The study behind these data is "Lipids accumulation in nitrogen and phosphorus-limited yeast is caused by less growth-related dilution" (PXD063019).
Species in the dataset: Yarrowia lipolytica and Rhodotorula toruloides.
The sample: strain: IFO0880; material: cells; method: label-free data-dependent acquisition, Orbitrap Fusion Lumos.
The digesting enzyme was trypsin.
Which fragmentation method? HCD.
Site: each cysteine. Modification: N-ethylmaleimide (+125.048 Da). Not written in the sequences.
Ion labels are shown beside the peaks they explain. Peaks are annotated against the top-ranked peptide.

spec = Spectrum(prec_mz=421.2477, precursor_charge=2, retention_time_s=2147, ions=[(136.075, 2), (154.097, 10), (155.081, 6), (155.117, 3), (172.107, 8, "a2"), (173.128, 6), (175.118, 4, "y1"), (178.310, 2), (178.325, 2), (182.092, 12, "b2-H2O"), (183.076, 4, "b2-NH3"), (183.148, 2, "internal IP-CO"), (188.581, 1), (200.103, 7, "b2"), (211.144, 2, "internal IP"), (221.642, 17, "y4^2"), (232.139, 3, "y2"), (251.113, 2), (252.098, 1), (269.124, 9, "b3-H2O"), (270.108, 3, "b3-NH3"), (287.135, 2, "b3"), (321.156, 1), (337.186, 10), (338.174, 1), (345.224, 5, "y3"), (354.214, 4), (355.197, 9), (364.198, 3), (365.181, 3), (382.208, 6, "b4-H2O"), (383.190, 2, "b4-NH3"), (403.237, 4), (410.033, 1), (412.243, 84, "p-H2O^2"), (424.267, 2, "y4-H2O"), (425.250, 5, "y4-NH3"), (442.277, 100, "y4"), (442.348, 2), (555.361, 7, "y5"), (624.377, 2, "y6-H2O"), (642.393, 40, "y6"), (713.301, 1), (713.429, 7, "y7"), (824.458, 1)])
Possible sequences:
- QASIPLGR (0.99)
Formula: C36H64N12O11; Calculated monoisotopic mass: 840.4818 Da; Precursor error: -1.1 ppm; Share of listed intensity explained: 81%; Backbone bonds with an ion: 7 of 7; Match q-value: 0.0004; Order taken from the database: none